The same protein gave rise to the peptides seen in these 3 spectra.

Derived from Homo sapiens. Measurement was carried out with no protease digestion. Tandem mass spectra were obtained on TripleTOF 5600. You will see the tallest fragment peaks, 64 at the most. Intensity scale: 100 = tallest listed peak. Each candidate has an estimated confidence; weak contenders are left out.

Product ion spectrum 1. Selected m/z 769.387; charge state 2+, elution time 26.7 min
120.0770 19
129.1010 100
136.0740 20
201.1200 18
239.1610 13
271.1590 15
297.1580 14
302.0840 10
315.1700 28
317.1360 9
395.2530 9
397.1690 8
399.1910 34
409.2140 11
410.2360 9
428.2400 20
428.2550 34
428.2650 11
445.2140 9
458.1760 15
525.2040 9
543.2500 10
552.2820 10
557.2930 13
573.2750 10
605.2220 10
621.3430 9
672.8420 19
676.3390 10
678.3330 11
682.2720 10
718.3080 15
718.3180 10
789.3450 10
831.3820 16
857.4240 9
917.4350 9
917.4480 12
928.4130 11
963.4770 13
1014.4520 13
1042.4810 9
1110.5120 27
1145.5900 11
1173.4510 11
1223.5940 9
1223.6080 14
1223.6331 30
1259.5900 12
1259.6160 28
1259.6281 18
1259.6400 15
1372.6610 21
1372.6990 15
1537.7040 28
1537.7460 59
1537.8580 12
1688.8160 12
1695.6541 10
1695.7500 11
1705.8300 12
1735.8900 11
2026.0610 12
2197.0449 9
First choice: DAKIEECKDLNIF
Probability correct: 99%
Not ruled out: nothing close
Ion assignments: 297.1580 b3-H2O | 315.1700 b3 | 410.2360 b4-H2O | 428.2550 b4 | 557.2930 b5 | 573.2750 b10²⁺ | 621.3430 y5 | 676.3390 y11²⁺ | 678.3330 b12-NH3²⁺ | 789.3450 b7 | 917.4350 b8 | 963.4770 y8-H2O | 1014.4520 b9-H2O | 1110.5120 y9 | 1223.5940 y10 | 1259.5900 b11 | 1372.6610 b12 | 1537.7460 precursor

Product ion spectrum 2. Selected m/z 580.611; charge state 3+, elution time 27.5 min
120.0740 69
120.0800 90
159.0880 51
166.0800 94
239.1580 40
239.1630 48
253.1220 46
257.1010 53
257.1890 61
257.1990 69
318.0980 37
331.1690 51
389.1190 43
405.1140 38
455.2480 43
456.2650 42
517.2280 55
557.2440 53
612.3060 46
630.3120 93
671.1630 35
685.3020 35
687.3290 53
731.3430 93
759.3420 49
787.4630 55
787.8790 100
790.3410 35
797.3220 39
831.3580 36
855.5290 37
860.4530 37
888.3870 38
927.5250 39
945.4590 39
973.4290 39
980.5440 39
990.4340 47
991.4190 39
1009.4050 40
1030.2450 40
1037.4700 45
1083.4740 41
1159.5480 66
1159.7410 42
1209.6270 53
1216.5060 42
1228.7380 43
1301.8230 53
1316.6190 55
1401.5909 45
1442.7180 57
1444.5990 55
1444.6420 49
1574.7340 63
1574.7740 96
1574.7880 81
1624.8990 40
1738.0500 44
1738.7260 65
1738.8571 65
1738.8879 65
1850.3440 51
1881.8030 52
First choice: DSDAKIEECKDLNIF
Probability correct: 99%
Not ruled out: nothing close
Ion assignments: 120.0800 imm. F | 166.0800 y1 | 318.0980 b3 | 389.1190 b4 | 517.2280 b5 | 612.3060 y10²⁺ | 630.3120 b6 | 731.3430 b13²⁺ | 759.3420 b7 | 787.8790 b14²⁺ | 888.3870 b8 | 973.4290 b9-H2O | 991.4190 b9 | 1216.5060 b11-H2O | 1444.6420 b13-NH3 | 1574.7340 b14

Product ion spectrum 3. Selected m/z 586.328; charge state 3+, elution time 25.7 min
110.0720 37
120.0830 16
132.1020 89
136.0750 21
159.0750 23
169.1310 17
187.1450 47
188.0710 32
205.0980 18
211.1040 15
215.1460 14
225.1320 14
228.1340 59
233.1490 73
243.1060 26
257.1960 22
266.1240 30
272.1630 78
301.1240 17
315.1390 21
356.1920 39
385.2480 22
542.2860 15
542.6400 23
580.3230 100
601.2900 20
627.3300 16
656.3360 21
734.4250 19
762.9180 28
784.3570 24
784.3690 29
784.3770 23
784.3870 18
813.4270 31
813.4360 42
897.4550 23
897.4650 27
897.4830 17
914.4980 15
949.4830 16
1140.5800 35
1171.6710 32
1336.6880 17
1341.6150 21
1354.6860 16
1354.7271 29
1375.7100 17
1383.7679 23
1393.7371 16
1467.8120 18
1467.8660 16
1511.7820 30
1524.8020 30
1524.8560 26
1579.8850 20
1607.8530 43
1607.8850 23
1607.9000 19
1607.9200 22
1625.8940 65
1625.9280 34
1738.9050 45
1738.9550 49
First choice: INQYHQLKDITLGTL
Probability correct: 99%
Not ruled out: nothing close
Ion assignments: 110.0720 imm. H | 132.1020 y1 | 136.0750 imm. Y | 159.0750 internal GT | 211.1040 b2-NH3 | 215.1460 y2-H2O | 228.1340 b2 | 233.1490 y2 | 243.1060 internal NQ | 266.1240 internal HQ | 272.1630 y3-H2O | 356.1920 b3 | 385.2480 y4-H2O | 580.3230 precursor-H2O³⁺ | 627.3300 b10²⁺ | 656.3360 b5 | 734.4250 b12²⁺ | 762.9180 b13²⁺ | 784.3770 b6 | 813.4360 b14²⁺ | 897.4550 b7 | 1140.5800 b9 | 1336.6880 b11-H2O | 1354.7271 b11 | 1383.7679 y12-H2O | 1467.8120 b12 | 1511.7820 y13-H2O | 1524.8020 b13 | 1607.8530 b14-H2O | 1625.8940 b14

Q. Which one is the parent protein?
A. Mucolipin-2 (MCOLN2, Q8IZK6).

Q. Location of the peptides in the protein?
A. INQYHQLKDITLGTL (135-149), DSDAKIEECKDLNIF (266-280), DAKIEECKDLNIF (268-280).

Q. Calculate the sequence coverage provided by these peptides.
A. In residues: 30 of 566, or 5%.